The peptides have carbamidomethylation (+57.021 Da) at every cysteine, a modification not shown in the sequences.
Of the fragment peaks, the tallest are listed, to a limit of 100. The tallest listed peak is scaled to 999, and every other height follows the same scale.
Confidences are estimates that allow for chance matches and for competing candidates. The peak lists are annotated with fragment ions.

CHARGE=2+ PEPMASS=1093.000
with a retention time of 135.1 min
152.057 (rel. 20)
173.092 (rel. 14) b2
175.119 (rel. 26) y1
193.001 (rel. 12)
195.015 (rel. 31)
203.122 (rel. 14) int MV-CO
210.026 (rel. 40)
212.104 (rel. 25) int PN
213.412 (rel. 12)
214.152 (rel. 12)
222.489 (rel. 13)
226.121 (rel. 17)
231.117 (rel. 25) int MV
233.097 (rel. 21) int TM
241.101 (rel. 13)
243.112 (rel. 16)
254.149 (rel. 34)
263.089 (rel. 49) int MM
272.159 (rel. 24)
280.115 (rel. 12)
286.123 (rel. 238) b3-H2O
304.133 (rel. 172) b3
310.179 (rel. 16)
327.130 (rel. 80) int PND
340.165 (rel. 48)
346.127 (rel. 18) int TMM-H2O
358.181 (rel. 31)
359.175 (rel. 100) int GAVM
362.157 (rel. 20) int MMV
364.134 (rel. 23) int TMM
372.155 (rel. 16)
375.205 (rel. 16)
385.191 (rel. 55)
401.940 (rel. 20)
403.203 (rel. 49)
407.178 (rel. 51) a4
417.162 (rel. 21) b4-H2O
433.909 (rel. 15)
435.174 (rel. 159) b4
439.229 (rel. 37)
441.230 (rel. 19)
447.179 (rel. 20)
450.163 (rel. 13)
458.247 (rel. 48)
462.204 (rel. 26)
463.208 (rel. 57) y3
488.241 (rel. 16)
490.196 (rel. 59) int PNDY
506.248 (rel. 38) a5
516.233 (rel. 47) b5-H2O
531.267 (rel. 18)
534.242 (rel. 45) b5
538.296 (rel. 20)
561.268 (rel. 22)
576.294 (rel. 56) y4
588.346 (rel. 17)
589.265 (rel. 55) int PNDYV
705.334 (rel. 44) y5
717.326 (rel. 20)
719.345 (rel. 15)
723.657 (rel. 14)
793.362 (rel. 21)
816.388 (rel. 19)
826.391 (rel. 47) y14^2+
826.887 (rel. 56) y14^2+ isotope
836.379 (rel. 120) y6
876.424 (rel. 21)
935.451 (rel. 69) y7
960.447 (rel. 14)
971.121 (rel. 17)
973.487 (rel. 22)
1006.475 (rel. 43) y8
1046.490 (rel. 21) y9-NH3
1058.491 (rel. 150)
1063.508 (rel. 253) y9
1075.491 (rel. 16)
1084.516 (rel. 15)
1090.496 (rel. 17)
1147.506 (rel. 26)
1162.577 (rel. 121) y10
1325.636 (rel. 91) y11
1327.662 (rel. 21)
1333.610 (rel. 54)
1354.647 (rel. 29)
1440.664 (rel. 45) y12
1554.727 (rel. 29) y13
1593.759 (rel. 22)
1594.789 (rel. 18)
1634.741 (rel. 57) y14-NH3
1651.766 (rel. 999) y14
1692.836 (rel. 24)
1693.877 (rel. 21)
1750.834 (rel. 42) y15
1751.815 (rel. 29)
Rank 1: ATMMVPNDYVGAVMELCQR 0.99
Mods: only the fixed ones
Molecular formula: C91H149N25O29S4
Share of listed intensity explained: 71%
Cleavages seen: 16 of 18
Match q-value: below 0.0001
Organism: Staphylococcus aureus
Precursor neutral mass: 2183.985 Da

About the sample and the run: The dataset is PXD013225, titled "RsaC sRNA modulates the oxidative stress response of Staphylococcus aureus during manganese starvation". Organism of origin: Staphylococcus aureus. Cytoplasmic protein extracts from cells grown 6 h, trypsin digestion, label-free spectral count nanoLC-MS/MS (TripleTOF 5600 or Q Exactive), in triplicate. Conditions of this sample: material: cytoplasmic proteins; method: label-free nanoLC-MS/MS. Proteins were proteolysed with trypsin.